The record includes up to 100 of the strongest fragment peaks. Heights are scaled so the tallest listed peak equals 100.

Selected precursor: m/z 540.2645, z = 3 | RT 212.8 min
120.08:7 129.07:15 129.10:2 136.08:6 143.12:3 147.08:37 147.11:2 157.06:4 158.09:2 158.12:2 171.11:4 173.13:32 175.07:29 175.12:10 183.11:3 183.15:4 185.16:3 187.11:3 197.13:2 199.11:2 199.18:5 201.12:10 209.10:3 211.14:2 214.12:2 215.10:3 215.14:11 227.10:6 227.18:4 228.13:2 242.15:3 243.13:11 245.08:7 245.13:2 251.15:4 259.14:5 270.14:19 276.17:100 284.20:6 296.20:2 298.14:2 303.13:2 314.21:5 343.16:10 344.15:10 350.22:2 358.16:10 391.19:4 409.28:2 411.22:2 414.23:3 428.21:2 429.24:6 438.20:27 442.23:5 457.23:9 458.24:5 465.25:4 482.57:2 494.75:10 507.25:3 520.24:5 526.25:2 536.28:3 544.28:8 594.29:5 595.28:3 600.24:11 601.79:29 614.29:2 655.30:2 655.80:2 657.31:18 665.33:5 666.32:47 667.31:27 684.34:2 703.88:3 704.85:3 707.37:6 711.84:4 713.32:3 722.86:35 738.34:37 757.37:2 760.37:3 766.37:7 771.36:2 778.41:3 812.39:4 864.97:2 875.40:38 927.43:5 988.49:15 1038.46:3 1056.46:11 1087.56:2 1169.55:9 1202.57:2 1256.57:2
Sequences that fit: {"SSLEDVIHAFEDTR": "high"}
Mods: none | Molecular formula: C69H107N19O26 | Monoisotopic mass: 1617.7635 Da | Mass error: +5.1 ppm | Neutral mass: 1617.772 Da | Termini: one end was not made by the enzyme | Residues whose order the peaks leave open: none
Interpreted peaks:
y1	175.12
y2	276.17
y3	391.19
y4	520.24
y5	667.31
y6	738.34
y7	875.40
y7(2+)	438.20
y8	988.49
y8(2+)	494.75
y9	1087.56
y9(2+)	544.28
y10	1202.57
y10(2+)	601.79
y11(2+)	666.32
y12(2+)	722.86
y13(2+)	766.37
b2	175.07
y1-17	158.09
y2-17	259.14
y11-18(2+)	657.31
y13-18(2+)	757.37
b2-18	157.06
b3-18	270.14
a2	147.08
SL-28 internal	173.13
SL-18 internal	183.11
DV-28 internal	187.11
SL internal	201.12
HA internal	209.10
DV internal	215.10
LE-28 internal	215.14
LE internal	243.13
ED internal	245.08
IH internal	251.15
EDV internal	344.15
VIH internal	350.22
LED internal	358.16
LEDV internal	457.23
DVIH internal	465.25
immonium F	120.08

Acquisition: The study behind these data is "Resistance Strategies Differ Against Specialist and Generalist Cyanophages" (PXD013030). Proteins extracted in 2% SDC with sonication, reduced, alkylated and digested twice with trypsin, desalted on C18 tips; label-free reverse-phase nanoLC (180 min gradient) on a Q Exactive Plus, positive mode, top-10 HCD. Sample details: organism: Synechococcus; treatment: cyanophage infection. Proteins were cut into peptides with trypsin. Fragmented by HCD.